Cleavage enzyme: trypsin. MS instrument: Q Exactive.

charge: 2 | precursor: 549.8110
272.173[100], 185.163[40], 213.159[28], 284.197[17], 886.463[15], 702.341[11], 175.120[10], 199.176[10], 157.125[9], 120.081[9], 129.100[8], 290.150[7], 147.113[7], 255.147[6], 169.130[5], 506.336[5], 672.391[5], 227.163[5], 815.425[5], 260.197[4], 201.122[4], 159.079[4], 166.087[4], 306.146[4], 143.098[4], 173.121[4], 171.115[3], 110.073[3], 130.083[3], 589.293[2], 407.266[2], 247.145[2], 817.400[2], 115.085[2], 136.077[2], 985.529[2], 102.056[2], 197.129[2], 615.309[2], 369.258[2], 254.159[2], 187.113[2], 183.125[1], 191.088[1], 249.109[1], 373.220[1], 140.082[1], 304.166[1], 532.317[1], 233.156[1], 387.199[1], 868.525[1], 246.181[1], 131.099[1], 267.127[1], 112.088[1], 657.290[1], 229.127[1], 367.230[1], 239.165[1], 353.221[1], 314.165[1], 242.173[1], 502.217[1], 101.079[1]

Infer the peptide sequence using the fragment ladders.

The neutral mass is 1097.607 Da for the 2+ precursor at m/z 549.8110.

The y ions, taken from the C-terminus, build up from water plus a proton (19.018):
y1 175.120: +156.102 = R
y2 272.173: +97.053 = P
y3 387.199: +115.026 = D
y4 502.217: +115.018 = D
y5 615.309: +113.092 = L/I
y6 702.341: +87.032 = S
y7 815.425: +113.084 = L/I
y8 886.463: +71.038 = A
y9 985.529: +99.066 = V
MH+ exceeds the last y ion by 113.09, corresponding to L/I

b series | from N-terminus | start H+ (1.007):
b2 213.159: +212.152 = a gap, perhaps L/I + V
b3 284.197: +71.038 = A

The peptide in the match is IVAISLDDPR, at 1097.608 Da by calculation. Telling L from I takes more than these masses.

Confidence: very high, 99%
Fragment matches:
Imm-R-NH3	112.088
y1	175.120
a2	185.163
internal IS	201.122
b2	213.159
y2-H2O	254.159
y2-NH3	255.147
y2	272.173
b3	284.197
y3	387.199
y4	502.217
y5	615.309
y6	702.341
y7	815.425
y8	886.463
y9	985.529